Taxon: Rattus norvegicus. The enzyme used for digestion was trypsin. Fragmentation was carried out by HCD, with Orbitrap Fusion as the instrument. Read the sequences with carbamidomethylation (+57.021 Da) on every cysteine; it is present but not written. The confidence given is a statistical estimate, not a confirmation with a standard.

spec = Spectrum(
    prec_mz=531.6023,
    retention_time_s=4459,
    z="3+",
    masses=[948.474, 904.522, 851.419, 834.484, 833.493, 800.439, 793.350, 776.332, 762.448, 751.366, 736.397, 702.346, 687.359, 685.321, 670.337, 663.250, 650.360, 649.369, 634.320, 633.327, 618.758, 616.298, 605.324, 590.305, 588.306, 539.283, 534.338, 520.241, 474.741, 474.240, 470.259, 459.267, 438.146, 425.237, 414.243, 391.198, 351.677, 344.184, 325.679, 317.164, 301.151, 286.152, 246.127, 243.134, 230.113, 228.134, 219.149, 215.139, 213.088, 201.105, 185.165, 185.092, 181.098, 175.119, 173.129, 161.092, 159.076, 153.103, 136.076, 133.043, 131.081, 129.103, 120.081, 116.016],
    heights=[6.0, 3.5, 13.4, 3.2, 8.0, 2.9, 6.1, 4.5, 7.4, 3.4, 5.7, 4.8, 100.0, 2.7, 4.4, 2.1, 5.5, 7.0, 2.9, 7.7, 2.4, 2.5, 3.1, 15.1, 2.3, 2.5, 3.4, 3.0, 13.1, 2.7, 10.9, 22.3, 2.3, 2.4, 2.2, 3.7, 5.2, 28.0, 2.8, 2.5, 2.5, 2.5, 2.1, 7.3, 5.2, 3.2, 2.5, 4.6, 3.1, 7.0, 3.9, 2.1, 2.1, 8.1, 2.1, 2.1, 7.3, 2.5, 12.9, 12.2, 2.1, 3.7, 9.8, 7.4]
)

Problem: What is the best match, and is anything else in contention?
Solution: LELNYCIPMGVQR (0.99)

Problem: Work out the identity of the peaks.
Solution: 133.043 Imm-C(cam); 136.076 Imm-Y; 175.119 y1+; 215.139 a2+; 228.134 int. LN; 243.134 b2+; 286.152 y2-NH3+; 344.184 y6++; 391.198 int. LNY; 438.146 int. NYC; 459.267 y4+; 470.259 b4+; 520.241 int. ELNY; 590.305 y5+; 605.324 a5+; 616.298 b5-NH3+; 633.327 b5+; 670.337 y6-NH3+; 687.359 y6+; 776.332 b6-NH3+; 793.350 b6+; 800.439 y7+